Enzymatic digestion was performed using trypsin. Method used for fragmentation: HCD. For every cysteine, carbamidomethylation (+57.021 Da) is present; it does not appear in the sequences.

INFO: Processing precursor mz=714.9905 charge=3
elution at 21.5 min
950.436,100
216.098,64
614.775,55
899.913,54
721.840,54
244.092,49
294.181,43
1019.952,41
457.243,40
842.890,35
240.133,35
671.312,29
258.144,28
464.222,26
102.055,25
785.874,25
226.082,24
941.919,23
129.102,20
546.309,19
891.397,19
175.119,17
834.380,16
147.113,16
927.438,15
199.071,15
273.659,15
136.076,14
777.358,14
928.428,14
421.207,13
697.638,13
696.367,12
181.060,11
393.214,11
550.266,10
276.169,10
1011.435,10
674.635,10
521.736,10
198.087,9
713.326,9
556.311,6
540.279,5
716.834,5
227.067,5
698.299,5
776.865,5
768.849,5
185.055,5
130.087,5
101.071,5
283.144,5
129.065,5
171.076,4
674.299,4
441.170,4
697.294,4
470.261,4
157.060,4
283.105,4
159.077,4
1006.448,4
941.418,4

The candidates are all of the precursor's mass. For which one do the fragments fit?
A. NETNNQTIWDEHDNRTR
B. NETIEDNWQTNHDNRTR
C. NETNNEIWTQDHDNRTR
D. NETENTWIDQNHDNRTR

Option A.

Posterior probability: 99%
Identified fragments: 101.071 -> imm Q | 102.055 -> imm E | 175.119 -> y1 | 216.098 -> a2 | 226.082 -> b2-H2O | 227.067 -> b2-NH3 | 244.092 -> b2 | 273.659 -> y4^2 | 276.169 -> y2 | 441.170 -> b4-H2O | 457.243 -> int NQTI | 464.222 -> y7^2 | 521.736 -> y8^2 | 546.309 -> y4 | 614.775 -> y9^2 | 671.312 -> y10^2 | 713.326 -> y11-NH3^2 | 721.840 -> y11^2 | 776.865 -> y12-H2O^2 | 777.358 -> y12-NH3^2 | 785.874 -> y12^2 | 834.380 -> y13-NH3^2 | 842.890 -> y13^2 | 891.397 -> y14-NH3^2 | 899.913 -> y14^2 | 927.438 -> y7 | 941.919 -> y15-NH3^2 | 950.436 -> y15^2 | 1006.448 -> y16-NH3^2